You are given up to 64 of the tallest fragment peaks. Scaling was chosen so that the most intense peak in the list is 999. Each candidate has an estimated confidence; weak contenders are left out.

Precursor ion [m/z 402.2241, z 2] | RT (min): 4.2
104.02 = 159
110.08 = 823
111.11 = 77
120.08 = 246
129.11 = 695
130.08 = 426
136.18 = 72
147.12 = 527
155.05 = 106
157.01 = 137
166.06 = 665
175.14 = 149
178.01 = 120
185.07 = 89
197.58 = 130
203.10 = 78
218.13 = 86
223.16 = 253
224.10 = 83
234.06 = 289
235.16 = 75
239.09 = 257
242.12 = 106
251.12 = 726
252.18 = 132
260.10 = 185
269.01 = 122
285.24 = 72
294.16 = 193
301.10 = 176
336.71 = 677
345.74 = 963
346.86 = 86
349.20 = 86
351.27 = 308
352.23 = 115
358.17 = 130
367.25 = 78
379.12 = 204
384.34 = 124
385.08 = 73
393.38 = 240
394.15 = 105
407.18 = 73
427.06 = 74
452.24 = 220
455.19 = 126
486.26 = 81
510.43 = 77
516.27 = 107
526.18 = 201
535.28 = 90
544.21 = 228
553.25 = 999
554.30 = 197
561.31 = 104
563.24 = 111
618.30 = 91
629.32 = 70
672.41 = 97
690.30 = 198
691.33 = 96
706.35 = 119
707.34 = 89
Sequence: IHTTGFK (99%)
Calculated mass: 802.4337 Da
Assigned peaks:
104.02 = 159 n/a
110.08 = 823 imm. H
111.11 = 77 n/a
120.08 = 246 imm. F
129.11 = 695 y1-H2O
130.08 = 426 n/a
136.18 = 72 n/a
147.12 = 527 y1
155.05 = 106 n/a
157.01 = 137 n/a
166.06 = 665 n/a
175.14 = 149 n/a
178.01 = 120 n/a
185.07 = 89 n/a
197.58 = 130 n/a
203.10 = 78 n/a
218.13 = 86 n/a
223.16 = 253 a2
224.10 = 83 n/a
234.06 = 289 n/a
235.16 = 75 n/a
239.09 = 257 n/a
242.12 = 106 n/a
251.12 = 726 b2
252.18 = 132 n/a
260.10 = 185 n/a
269.01 = 122 n/a
285.24 = 72 n/a
294.16 = 193 y2
301.10 = 176 n/a
336.71 = 677 n/a
345.74 = 963 y6++
346.86 = 86 n/a
349.20 = 86 n/a
351.27 = 308 y3
352.23 = 115 b3
358.17 = 130 n/a
367.25 = 78 n/a
379.12 = 204 n/a
384.34 = 124 n/a
385.08 = 73 n/a
393.38 = 240 precursor-H2O++
394.15 = 105 n/a
407.18 = 73 n/a
427.06 = 74 n/a
452.24 = 220 y4
455.19 = 126 n/a
486.26 = 81 n/a
510.43 = 77 b5
516.27 = 107 n/a
526.18 = 201 n/a
535.28 = 90 y5-H2O
544.21 = 228 n/a
553.25 = 999 y5
554.30 = 197 y5 13C
561.31 = 104 n/a
563.24 = 111 n/a
618.30 = 91 n/a
629.32 = 70 a6
672.41 = 97 n/a
690.30 = 198 y6
691.33 = 96 y6 13C
706.35 = 119 n/a
707.34 = 89 n/a

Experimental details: The sample under study is from Homo sapiens. Conditions of this sample: material: skeletal muscle biopsy; clinical group: healthy (no neuromuscular disorder); extract: whole tissue protein lysate, tryptic digest. Digestion protease: trypsin. For these measurements the instrument was Orbitrap Fusion Lumos and fragmentation was done by HCD. Fragments were measured at unit resolution, so match them within 0.5 m/z.